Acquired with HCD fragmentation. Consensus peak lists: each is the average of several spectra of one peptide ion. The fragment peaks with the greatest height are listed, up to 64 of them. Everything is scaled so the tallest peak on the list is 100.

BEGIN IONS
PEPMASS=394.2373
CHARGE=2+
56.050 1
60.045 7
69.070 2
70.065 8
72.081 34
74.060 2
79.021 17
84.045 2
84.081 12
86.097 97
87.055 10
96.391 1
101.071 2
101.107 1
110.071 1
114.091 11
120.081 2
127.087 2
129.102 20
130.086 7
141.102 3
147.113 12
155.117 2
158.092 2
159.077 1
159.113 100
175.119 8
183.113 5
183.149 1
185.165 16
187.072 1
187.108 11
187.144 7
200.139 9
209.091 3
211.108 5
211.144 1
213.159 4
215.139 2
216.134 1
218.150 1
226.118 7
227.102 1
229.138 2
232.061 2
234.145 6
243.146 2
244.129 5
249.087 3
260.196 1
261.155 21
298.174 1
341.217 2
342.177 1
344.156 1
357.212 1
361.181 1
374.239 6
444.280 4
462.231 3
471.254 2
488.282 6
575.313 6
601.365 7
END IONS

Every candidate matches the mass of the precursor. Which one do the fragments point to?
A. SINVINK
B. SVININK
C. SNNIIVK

Answer: B

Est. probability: 99%
Fragment annotation: 147.113 is y1, 261.155 is y2, 374.239 is y3, 488.282 is y4, 601.365 is y5, 187.108 is b2, 129.102 is y1-H2O, 130.086 is y1-NH3, 243.146 is y2-H2O, 244.129 is y2-NH3, 357.212 is y3-NH3, 471.254 is y4-NH3, 60.045 is a1, 159.113 is a2, 185.165 is internal VI-CO, 213.159 is internal VI, 341.217 is internal INI, 342.177 is internal NIN, 72.081 is V immonium, 84.081 is K-NH3 immonium, 86.097 is L/I immonium, 87.055 is N immonium, 101.107 is K immonium